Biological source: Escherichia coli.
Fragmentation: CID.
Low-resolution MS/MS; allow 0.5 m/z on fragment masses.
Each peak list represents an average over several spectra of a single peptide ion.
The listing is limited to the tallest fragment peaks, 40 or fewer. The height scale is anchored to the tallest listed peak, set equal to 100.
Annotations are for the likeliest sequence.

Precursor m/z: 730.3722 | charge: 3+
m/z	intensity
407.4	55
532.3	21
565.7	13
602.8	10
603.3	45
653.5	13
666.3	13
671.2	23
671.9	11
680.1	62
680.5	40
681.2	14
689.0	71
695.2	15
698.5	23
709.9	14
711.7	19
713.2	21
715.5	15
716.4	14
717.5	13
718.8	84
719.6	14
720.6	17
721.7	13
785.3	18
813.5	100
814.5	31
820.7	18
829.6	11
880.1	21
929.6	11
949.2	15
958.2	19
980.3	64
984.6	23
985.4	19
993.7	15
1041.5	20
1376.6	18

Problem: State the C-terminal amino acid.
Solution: K (lysine).

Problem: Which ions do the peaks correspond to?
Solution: 532.3 = y6, 603.3 = y7 +A, 716.4 = y8 +L, 813.5 = y9 +P, 407.4 = y9++, 1041.5 = y12 +GGN, 602.8 = y13++ +Y, 653.5 = y14++ +T, 880.1 = y19++, 929.6 = y20++ +V, 980.3 = y21++ +T, 1376.6 = b14, 689.0 = b14++, 829.6 = b17++ +PLA, 958.2 = b20++ +SAV, 993.7 = b21++ +A, 565.7 = b11-H2O++, 984.6 = y11 or b21-H2O++, 814.5 = y9 isotope

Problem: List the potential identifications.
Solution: VMTVGTHGTTYGGNPLASAVAGK [almost certain, 99%]

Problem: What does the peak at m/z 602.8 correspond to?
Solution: That's y13++ at m/z 602.8, in other words the last 13 residues (YGGNPLASAVAGK), charge 2+.

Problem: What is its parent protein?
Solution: Succinylornithine transaminase (astC, P77581), residues 272 to 294.